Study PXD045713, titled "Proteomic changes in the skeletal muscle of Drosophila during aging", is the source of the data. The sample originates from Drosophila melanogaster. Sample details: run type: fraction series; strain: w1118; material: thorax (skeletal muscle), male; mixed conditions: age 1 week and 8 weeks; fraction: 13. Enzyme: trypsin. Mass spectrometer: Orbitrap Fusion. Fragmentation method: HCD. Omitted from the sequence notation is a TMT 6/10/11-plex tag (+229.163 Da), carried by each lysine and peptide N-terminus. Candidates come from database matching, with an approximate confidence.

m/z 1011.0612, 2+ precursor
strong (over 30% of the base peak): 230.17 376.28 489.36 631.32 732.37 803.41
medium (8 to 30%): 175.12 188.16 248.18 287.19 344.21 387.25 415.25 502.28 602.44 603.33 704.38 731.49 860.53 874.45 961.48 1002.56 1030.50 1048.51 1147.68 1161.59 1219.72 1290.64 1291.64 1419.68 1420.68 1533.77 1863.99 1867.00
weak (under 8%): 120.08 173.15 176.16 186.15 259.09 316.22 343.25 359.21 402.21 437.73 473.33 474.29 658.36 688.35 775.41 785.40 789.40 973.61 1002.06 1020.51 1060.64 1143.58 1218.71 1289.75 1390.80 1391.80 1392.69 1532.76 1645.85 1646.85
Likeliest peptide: GGASETAASSLEELLK (firm)
Mods: only the fixed ones
Formula: C81[13C]8H151N19[15N]2O31
Monoisotopic mass: 2020.1094 Da
Intensity explained: 86%
Backbone bonds with an ion: 15 of 15
Taxon: Drosophila melanogaster
Precursor neutral mass: 2020.108 Da
Order taken from the database: none
Labelled peaks:
| m/z | ion |
|---|---|
| 230.17 | tag ion |
| 259.09 | int(EE) |
| 287.19 | b1 |
| 316.22 | a2 |
| 344.21 | b2 |
| 376.28 | y1 |
| 387.25 | a3 |
| 415.25 | b3 |
| 474.29 | a4 |
| 489.36 | y2 |
| 502.28 | b4 |
| 602.44 | y3 |
| 603.33 | a5 |
| 631.32 | b5 |
| 704.38 | a6 |
| 731.49 | y4 |
| 732.37 | b6 |
| 775.41 | a7 |
| 785.40 | b7-H2O |
| 803.41 | b7 |
| 860.53 | y5 |
| 874.45 | b8 |
| 961.48 | b9 |
| 973.61 | y6 |
| 1002.06 | precursor-H2O 2+ |
| 1002.56 | precursor-NH3 2+ |
| 1020.51 | a10 |
| 1030.50 | b10-H2O |
| 1048.51 | b10 |
| 1060.64 | y7 |
| 1143.58 | b11-H2O |
| 1147.68 | y8 |
| 1161.59 | b11 |
| 1218.71 | y9 |
| 1219.72 | y9 13C |
| 1289.75 | y10 |
| 1290.64 | b12 |
| 1291.64 | b12 13C |
| 1390.80 | y11 |
| 1391.80 | y11 13C |
| 1419.68 | b13 |
| 1420.68 | b13 13C |
| 1532.76 | b14 |
| 1533.77 | b14 13C |
| 1645.85 | b15 |
| 1646.85 | b15 13C |